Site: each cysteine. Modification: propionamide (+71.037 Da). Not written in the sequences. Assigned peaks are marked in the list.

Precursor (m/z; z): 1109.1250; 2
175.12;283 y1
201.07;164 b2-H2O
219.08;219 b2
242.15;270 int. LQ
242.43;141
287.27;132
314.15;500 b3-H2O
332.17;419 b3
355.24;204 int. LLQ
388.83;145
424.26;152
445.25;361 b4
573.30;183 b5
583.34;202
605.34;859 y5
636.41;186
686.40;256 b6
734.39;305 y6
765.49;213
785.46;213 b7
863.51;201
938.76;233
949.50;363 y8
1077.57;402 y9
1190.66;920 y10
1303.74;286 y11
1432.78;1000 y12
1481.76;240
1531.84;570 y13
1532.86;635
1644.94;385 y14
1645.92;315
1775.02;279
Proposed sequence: MSLLQLVEILQSKEPAYVR, 99%
Modified residues: none
Chemical formula: C100H169N25O29S
Explained intensity: 73%
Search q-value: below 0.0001
Taxon: Homo sapiens

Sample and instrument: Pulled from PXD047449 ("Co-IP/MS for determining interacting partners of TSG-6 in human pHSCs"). The specimen is from Homo sapiens. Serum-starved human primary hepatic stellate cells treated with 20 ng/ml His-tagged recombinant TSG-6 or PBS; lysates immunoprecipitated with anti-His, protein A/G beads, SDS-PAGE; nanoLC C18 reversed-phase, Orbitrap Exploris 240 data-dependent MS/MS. Sample details: material: primary hepatic stellate cells; treatment: vehicle (PBS); time: 1 h; extract: anti-His tag co-immunoprecipitation. Proteolysis: trypsin. Ions fragmented via HCD.